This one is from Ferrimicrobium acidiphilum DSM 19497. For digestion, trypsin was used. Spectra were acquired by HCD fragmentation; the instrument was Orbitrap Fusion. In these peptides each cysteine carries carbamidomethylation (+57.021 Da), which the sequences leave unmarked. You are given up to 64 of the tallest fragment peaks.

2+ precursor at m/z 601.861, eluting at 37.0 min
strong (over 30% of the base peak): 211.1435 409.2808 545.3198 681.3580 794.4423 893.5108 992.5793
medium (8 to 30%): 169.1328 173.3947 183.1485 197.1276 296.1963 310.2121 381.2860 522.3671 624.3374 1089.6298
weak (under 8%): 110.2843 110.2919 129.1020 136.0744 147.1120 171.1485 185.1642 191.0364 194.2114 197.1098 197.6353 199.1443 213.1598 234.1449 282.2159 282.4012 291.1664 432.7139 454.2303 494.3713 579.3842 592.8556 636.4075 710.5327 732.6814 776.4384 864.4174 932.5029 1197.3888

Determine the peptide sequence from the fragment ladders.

The neutral mass of the precursor (m/z 601.861, 2+) is 1201.707 Da.

The y ladder begins at 19.018 (water plus a proton) and is read from the C-terminus:
y1 147.1120: +128.0942 = K
y2 234.1449: +87.0329 = S
y3 291.1664: +57.0215 = G
y4 454.2303: +163.0639 = Y
y6 624.3374: +170.1071 = possibly A + V, or G + L/I (order not shown)
y7 681.3580: +57.0206 = G
y8 794.4423: +113.0843 = L/I
y9 893.5108: +99.0685 = V
y10 992.5793: +99.0685 = V
y11 1089.6298: +97.0505 = P
Going from the last y ion to the whole peptide (MH+): 113.08 = L/I

From a start of one proton (1.007), the b ions read from the N-terminal end:
b2 211.1435: +210.1362 = possibly L/I + P (order not shown)
b3 310.2121: +99.0686 = V
b4 409.2808: +99.0687 = V
b5 522.3671: +113.0863 = L/I
b6 579.3842: +57.0171 = G
b7 636.4075: +57.0233 = G

The complement of y 454.2303 lies 113.08 from b 636.4075: L/I

The peptide that matches is LPVVIGGLYGSK, with a calculated mass of 1201.707 Da. Note that the steps do not separate L from I.

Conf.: 99%
Peak labels:
  129.1020 y1-H2O
  136.0744 immonium Y
  147.1120 y1
  169.1328 internal PV-CO
  171.1485 internal VV-CO
  183.1485 a2
  185.1642 internal VI-CO
  197.1276 internal PV
  199.1443 internal VV
  211.1435 b2
  213.1598 internal VI
  234.1449 y2
  282.2159 a3
  291.1664 y3
  296.1963 internal PVV
  310.2121 b3
  381.2860 a4
  409.2808 b4
  454.2303 y4
  494.3713 a5
  522.3671 b5
  545.3198 y11++
  579.3842 b6
  592.8556 precursor-H2O++
  624.3374 y6
  636.4075 b7
  681.3580 y7
  776.4384 y8-H2O
  794.4423 y8
  893.5108 y9
  992.5793 y10
  1089.6298 y11